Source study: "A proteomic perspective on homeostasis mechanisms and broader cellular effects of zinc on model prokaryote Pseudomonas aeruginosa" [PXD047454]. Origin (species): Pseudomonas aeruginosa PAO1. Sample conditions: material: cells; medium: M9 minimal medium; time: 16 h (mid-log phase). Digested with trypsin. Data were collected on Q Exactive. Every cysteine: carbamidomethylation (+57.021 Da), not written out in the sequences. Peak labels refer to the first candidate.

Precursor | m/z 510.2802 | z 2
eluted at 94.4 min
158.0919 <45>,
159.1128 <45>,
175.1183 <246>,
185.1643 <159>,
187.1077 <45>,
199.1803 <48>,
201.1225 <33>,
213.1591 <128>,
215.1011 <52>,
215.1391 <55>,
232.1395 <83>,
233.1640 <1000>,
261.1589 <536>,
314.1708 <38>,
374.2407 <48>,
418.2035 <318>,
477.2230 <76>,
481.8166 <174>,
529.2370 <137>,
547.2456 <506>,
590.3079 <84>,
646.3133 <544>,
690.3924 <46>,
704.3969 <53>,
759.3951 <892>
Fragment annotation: y1 +R 175.1183, y2 +G 232.1395, y4 +GE 418.2035, y5 +E 547.2456, y6 +V 646.3133, y7 +L 759.3951, b2 +FI 261.1589, b3 +L 374.2407, y1-NH3 158.0919, y5-H2O 529.2370, a2 233.1640, LV-CO internal 185.1643, LV internal 213.1591
Leading candidate: FILVEGEGR (99%)
Elemental formula: C46H74N12O14
Theoretical neutral mass: 1018.5447 Da
Error: +1.1 ppm
Backbone bonds with an ion: 6 of 8
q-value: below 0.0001
Precursor neutral mass: 1018.546 Da
Order taken from the database: F1-I2, G6-E7